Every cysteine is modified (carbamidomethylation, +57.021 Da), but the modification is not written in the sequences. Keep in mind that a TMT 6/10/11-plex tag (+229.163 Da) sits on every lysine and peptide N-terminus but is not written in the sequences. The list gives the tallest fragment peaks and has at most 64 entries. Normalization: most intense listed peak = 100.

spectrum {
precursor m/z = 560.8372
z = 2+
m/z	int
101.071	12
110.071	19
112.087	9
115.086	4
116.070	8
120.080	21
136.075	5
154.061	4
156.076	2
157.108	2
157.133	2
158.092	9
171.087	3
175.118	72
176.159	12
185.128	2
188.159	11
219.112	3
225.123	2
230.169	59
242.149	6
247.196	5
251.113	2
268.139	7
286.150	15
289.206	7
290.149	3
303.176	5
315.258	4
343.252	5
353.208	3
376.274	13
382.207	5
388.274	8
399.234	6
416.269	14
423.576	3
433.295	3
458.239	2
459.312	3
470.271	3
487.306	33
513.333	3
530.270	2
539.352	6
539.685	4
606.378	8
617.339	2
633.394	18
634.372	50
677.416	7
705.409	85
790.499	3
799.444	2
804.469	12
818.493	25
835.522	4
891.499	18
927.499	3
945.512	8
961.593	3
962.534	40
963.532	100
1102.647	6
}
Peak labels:
| m/z | ion |
|---|---|
| 175.118 | y1 +R |
| 303.176 | y2 +Q |
| 353.208 | y6(2+) |
| 804.469 | y7 +V |
| 416.269 | b2 +SV |
| 487.306 | b3 +A |
| 634.372 | b4 +F |
| 705.409 | b5 +A |
| 818.493 | b6 +L |
| 157.108 | y1-H2O |
| 158.092 | y1-NH3 |
| 286.150 | y2-NH3 |
| 399.234 | y3-NH3 |
| 470.271 | y4-NH3 |
| 617.339 | y5-NH3 |
| 289.206 | a1 |
| 388.274 | a2 |
| 459.312 | a3 |
| 606.378 | a4 |
| 677.416 | a5 |
| 790.499 | a6 |
| 157.133 | AL-CO internal |
| 185.128 | AL internal |
| 219.112 | AF internal |
| 242.149 | LQ internal |
| 290.149 | AFA internal |
| 101.071 | Q immonium |
| 112.087 | R-NH3 immonium |
| 120.080 | F immonium |
| 230.169 | whole tag |
Best hit: SVAFALQR
Match confidence: almost certain, 99%
Modifications: only the fixed ones
Molecular formula: C48[13C]4H86N13[15N]O13
Residues whose order the peaks leave open: none

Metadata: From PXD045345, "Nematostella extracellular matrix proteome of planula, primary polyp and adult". In terms of species, the sample is from Nematostella vectensis. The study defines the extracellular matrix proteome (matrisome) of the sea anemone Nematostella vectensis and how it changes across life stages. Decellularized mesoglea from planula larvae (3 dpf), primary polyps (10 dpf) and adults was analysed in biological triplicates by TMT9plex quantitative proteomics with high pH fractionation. Sample conditions: material: decellularized mesoglea (extracellular matrix). Digestion protease: trypsin. Data acquired on Q Exactive.